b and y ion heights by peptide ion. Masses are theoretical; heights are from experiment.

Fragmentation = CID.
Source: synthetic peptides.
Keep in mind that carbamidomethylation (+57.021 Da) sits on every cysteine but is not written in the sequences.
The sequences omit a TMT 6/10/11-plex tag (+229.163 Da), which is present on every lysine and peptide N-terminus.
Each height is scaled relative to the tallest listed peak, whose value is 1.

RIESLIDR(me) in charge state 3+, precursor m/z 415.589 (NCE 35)
189.135=0.370 = y1
193.639=0.050 = b1²⁺
250.181=0.020 = b2²⁺
304.162=0.080 = y2
314.703=0.300 = b3²⁺
358.219=0.090 = b4²⁺
386.271=0.020 = b1
471.303=0.170 = b6²⁺
528.816=1.000 = b7²⁺
530.330=0.120 = y4
617.362=0.180 = y5
746.404=0.020 = y6
828.514=0.020 = b5
859.488=0.010 = y7

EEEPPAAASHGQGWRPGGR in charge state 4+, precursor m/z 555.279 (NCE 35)
359.213=0.030 = b1
369.857=0.230 = y10³⁺
386.215=0.090 = y4
393.212=0.040 = y7²⁺
398.867=0.150 = y11³⁺
422.546=0.170 = y12³⁺
446.225=0.250 = y13³⁺
457.241=0.040 = y8²⁺
469.904=0.030 = y14³⁺
485.752=0.280 = y9²⁺
488.255=0.110 = b2
502.255=0.280 = y15³⁺
534.606=0.400 = y16³⁺
542.316=0.020 = y5
597.797=0.750 = y11²⁺
611.634=0.030 = b15³⁺
617.298=1.000 = b3
624.807=0.070 = b10²⁺
633.316=0.710 = y12²⁺
653.317=0.020 = b11²⁺
668.835=0.780 = y13²⁺
681.999=0.020 = b18³⁺
704.353=0.650 = y14²⁺
714.351=0.260 = b4
717.347=0.020 = b12²⁺
752.879=0.780 = y15²⁺
801.406=0.060 = y16²⁺
865.927=0.010 = y17²⁺
882.441=0.140 = b6
953.478=0.080 = b7
1024.515=0.030 = b8
1111.547=0.030 = b9

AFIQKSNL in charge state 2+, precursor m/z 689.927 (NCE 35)
301.207=0.160 = b1
448.276=0.240 = b2
523.842=0.300 = b5²⁺
561.360=0.180 = b3
567.358=0.140 = b6²⁺
624.379=1.000 = b7²⁺
818.493=0.210 = y5
931.577=0.170 = y6
1078.646=0.220 = y7

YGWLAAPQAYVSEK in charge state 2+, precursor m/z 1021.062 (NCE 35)
376.276=0.100 = y1
393.234=0.050 = b1
450.255=0.100 = b2
505.318=0.040 = y2
592.350=0.220 = y3
636.334=0.240 = b3
691.419=0.090 = y4
749.418=0.360 = b4
820.456=0.600 = b5
854.482=0.100 = y5
891.493=0.800 = b6
925.519=0.080 = y6
988.545=0.010 = b7
1053.578=0.020 = y7
1116.604=0.050 = b8
1150.631=1.000 = y8
1187.641=0.050 = b9
1221.668=0.330 = y9
1292.705=0.310 = y10
1350.704=0.070 = b10
1405.789=0.140 = y11
1449.773=0.100 = b11
1536.805=0.030 = b12
1591.868=0.030 = y12
1648.890=0.070 = y13
1665.847=0.050 = b13

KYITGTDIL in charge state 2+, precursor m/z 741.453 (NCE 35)
482.815=0.030 = b4²⁺
511.326=0.020 = b5²⁺
561.850=0.030 = b6²⁺
587.428=0.020 = b1
619.330=1.000 = y6
675.905=0.360 = b8²⁺
732.414=0.050 = y7
863.576=0.030 = b3
964.623=0.010 = b4

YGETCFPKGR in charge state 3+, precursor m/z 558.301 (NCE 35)
175.119=0.139 = y1
232.140=0.042 = y2
295.203=0.014 = y3²⁺
343.729=0.264 = y4²⁺
393.234=0.111 = b1
417.263=0.125 = y5²⁺
450.255=0.069 = b2
497.279=0.069 = y6²⁺
547.803=1.000 = y7²⁺
579.298=0.514 = b3
589.398=0.028 = y3
612.324=0.042 = y8²⁺
640.835=0.431 = y9²⁺
680.345=0.139 = b4
686.451=0.167 = y4
721.381=0.222 = b8²⁺
749.892=0.667 = b9²⁺
833.519=0.028 = y5
840.376=0.264 = b5
987.444=0.097 = b6